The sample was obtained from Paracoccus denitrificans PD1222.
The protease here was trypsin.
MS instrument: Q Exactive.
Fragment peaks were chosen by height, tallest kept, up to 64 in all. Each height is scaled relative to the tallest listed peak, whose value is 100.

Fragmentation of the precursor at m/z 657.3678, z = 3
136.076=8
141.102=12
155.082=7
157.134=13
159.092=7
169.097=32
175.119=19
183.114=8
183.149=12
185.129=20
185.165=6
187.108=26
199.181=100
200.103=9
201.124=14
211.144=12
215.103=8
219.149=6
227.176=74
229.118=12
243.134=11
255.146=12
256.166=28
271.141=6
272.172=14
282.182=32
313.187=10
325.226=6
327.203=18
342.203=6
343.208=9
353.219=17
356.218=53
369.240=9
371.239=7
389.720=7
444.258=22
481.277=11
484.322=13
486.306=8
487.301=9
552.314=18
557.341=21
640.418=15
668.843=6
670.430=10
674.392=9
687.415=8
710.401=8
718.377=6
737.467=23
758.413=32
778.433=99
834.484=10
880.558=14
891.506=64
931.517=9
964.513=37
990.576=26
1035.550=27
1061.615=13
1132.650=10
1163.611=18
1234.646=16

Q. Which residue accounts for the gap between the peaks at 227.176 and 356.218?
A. Peak-to-peak difference 129.042; matches glutamate (E), residue mass 129.043.

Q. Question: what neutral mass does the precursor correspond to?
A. 1969.082 Da. Working: subtract the proton mass 1.00728 from the m/z, then multiply by 3.

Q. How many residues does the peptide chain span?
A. 19 residues.

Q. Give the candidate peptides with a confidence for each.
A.
#1 LIEVPALAQAWPGHAAVAR	99%

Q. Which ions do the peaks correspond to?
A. 141.102 [PA-CO internal]; 155.082 [PG internal]; 157.134 [AL-CO internal]; 159.092 [Imm-W]; 169.097 [PA internal]; 175.119 [y1]; 185.129 [AL internal]; 199.181 [a2]; 200.103 [AQ internal]; 201.124 [EV-CO internal]; 227.176 [b2]; 229.118 [EV internal]; 243.134 [IE internal]; 256.166 [ALA internal]; 271.141 [AQA internal]; 282.182 [PAL internal]; 313.187 [LAQ internal]; 342.203 [IEV internal]; 353.219 [PALA internal]; 356.218 [b3]; 389.720 [y8 2+]; 481.277 [PALAQ internal]; 487.301 [y5]; 552.314 [PALAQA internal]; 758.413 [y15 2+]; 778.433 [y8]; 964.513 [y9]; 1035.550 [y10]; 1163.611 [y11]; 1234.646 [y12]

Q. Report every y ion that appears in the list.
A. y1, y5, y8, y9, y10, y11, y12 and y15.

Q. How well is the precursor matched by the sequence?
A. Referenced to the computed m/z of 657.3705, the error is -4.2 ppm.

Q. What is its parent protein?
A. Transcriptional regulator, GntR family (Pden_0318, A1AYT8), residues 90 to 108.

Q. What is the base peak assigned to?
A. m/z 199.181 is assigned as a2, that is, the first 2 residues (LI), charge 1+, minus CO.